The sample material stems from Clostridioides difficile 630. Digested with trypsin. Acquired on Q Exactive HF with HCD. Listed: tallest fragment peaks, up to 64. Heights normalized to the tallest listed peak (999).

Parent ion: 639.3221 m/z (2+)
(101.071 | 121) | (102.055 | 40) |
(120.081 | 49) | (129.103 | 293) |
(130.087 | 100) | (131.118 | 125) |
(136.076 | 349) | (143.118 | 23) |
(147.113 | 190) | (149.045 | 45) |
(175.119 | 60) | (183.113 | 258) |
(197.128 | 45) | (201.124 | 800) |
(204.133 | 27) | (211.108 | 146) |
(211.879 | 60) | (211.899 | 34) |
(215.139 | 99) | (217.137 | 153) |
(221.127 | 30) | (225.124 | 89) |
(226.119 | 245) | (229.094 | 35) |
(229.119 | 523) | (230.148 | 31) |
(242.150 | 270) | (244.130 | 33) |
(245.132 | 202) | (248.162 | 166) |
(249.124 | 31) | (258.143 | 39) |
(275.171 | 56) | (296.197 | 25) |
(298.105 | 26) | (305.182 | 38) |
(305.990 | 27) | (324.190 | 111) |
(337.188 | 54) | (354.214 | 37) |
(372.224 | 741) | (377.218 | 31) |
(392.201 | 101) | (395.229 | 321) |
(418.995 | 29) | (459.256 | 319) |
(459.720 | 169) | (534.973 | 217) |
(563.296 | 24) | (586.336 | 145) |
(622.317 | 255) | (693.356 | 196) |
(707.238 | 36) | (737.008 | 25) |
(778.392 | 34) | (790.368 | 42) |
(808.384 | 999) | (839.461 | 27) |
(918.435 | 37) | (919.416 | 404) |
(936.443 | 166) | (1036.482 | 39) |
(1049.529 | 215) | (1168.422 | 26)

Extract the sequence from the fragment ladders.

In neutral form, the 2+ precursor at m/z 639.3221 has a mass of 1276.630 Da.

The y series is read from the C-terminus and starts from water plus a proton (19.018):
y1 147.113: +128.095 = K
y2 275.171: +128.058 = Q
y3 372.224: +97.053 = P
y4 459.256: +87.032 = S
y5 622.317: +163.061 = Y
y6 693.356: +71.039 = A
y7 808.384: +115.028 = D
y8 936.443: +128.059 = Q
y9 1049.529: +113.086 = L/I
MH+ exceeds the last y ion by 228.11, corresponding to tentatively D + L/I, or E + V, or M + P, order unknown

Sequence with mass gaps: {228.11}LQDAYSPQK. Each L may be isoleucine.

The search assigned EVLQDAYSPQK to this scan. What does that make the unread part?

EV accounts for the 228.11 gap (calc. 228.111).
Peptide mass: 1276.630 Da (calculated).

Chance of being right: 0.99
Annotated peaks:
808.384 y7
201.124 a2
372.224 y3
229.119 b2
919.416 y8-NH3
136.076 Imm-Y
459.256 y4
129.103 y1-H2O
242.150 internal-LQ
622.317 y5
226.119 internal-PQ
1049.529 y9
693.356 y6
147.113 y1
459.720 y8-H2O(2+)
936.443 y8
211.108 b2-H2O
101.071 Imm-Q
324.190 b3-H2O
130.087 y1-NH3
275.171 y2
790.368 y7-H2O
102.055 a1
258.143 y2-NH3
354.214 y3-H2O
918.435 y8-H2O